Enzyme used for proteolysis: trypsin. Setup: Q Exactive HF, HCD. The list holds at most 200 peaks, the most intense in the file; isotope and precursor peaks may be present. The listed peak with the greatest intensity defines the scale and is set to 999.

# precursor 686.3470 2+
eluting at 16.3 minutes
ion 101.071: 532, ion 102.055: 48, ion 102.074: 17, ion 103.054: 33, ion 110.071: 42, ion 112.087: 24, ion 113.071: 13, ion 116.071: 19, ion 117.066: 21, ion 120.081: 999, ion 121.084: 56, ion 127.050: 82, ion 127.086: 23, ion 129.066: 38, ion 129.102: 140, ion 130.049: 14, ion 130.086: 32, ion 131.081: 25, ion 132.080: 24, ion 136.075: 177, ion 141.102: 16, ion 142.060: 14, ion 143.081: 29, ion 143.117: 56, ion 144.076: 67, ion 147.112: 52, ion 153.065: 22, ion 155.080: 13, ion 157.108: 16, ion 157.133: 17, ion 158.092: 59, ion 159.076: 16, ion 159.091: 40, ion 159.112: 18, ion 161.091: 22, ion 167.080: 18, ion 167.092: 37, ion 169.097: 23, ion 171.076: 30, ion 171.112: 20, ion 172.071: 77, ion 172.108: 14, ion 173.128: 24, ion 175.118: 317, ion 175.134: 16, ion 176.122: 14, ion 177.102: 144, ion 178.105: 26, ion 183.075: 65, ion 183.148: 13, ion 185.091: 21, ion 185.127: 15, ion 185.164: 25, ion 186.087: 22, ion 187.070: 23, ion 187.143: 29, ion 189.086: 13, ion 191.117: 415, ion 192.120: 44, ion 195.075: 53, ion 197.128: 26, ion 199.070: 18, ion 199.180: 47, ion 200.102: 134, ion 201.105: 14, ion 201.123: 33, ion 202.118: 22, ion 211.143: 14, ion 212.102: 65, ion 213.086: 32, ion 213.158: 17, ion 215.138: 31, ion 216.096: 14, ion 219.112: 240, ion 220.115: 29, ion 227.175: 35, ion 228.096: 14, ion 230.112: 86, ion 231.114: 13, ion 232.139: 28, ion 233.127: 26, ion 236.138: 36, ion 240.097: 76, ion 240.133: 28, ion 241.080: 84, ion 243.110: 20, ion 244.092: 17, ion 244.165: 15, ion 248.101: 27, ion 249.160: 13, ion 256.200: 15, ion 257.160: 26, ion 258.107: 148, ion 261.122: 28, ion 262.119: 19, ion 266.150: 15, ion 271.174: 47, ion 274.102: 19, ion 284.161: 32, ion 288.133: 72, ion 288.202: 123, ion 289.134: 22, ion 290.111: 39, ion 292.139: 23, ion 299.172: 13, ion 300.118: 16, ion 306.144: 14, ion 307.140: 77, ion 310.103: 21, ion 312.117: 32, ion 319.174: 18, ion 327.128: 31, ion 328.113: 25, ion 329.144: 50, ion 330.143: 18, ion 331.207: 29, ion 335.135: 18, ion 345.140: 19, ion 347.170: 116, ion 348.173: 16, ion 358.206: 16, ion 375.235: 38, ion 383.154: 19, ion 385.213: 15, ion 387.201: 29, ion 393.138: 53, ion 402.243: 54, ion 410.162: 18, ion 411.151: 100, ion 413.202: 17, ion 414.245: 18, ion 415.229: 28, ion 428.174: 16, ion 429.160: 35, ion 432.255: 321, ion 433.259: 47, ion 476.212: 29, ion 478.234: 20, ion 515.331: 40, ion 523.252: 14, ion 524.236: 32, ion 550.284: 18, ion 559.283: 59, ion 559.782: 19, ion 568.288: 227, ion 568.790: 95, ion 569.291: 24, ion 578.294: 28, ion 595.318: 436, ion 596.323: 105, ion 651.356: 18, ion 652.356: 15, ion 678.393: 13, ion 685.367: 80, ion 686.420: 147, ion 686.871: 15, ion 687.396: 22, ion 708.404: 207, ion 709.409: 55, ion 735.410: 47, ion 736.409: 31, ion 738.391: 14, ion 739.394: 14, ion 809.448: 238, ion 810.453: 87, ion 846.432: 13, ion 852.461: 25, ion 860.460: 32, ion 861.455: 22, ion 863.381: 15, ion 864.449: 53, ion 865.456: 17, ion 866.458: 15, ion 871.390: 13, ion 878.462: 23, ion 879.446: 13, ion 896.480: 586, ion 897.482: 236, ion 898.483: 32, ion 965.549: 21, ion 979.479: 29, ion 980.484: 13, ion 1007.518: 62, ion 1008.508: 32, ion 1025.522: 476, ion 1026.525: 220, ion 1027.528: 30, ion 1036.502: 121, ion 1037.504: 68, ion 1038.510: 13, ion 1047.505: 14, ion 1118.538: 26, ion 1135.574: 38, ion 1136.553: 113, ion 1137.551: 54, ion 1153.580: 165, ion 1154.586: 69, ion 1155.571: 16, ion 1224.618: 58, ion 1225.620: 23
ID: FAQESTLYGSIR, very strong, 99%
Elemental formula: C61H94N16O20
Calculated mass: 1370.6830 Da
Share of listed intensity explained: 67%
Observed mass: 1370.679 Da
Fragment matches:
- 120.08: immonium F
- 896.48: y8
- 101.07: immonium Q
- 1025.52: y9
- 595.32: y5
- 191.12: a2
- 432.26: y4
- 175.12: y1
- 219.11: b2
- 809.45: y7
- 897.48: y8 M+1
- 568.29: y10-H2O^2+
- 1026.53: y9 M+1
- 708.40: y6
- 136.08: immonium Y
- 1153.58: y10
- 258.11: internal-QE
- 200.10: internal-AQ
- 288.20: y2
- 347.17: b3
- 1136.55: y10-NH3
- 596.32: y5 M+1
- 568.79: y10-H2O^2+ M+1
- 810.45: y7 M+1
- 230.11: internal-QE-CO
- 240.10: internal-QE-H2O
- 1154.59: y10 M+1
- 1007.52: y9-H2O
- 158.09: y1-NH3
- 1224.62: y11
- 121.08: immonium F M+1
- 709.41: y6 M+1
- 1137.55: y10-NH3 M+1
- 329.14: internal-AQE
- 102.06: immonium E
- 271.17: y2-NH3
- 433.26: y4 M+1
- 192.12: a2 M+1
- 375.24: y3
- 1135.57: y10-H2O
- 201.12: internal-SI
- 898.48: y8 M+2
- 215.14: internal-TL
- 327.13: internal-QES-H2O
- 1027.53: y9 M+2
- 171.08: internal-ST-H2O
- 187.14: internal-TL-CO
- 476.21: b4
- 220.12: b2 M+1
- 415.23: y4-NH3
- 578.29: y5-NH3
- 197.13: internal-TL-H2O
- 112.09: immonium R-NH3
- 569.29: y10-H2O^2+ M+2
- 173.13: internal-SI-CO
- 1225.62: y11 M+1
- 878.46: y8-H2O
- 161.09: internal-ST-CO
- 345.14: internal-QES
- 414.25: y4-H2O
- 330.14: b3-NH3
- 319.17: a3
- 102.07: immonium Q M+1
- 157.11: y1-H2O
- 348.17: b3 M+1
- 358.21: y3-NH3
- 172.11: internal-AQ-CO
- 176.12: y1 M+1
- 201.11: internal-AQ M+1
- 189.09: internal-ST
- 879.45: y8-NH3
- 231.11: internal-QE-CO M+1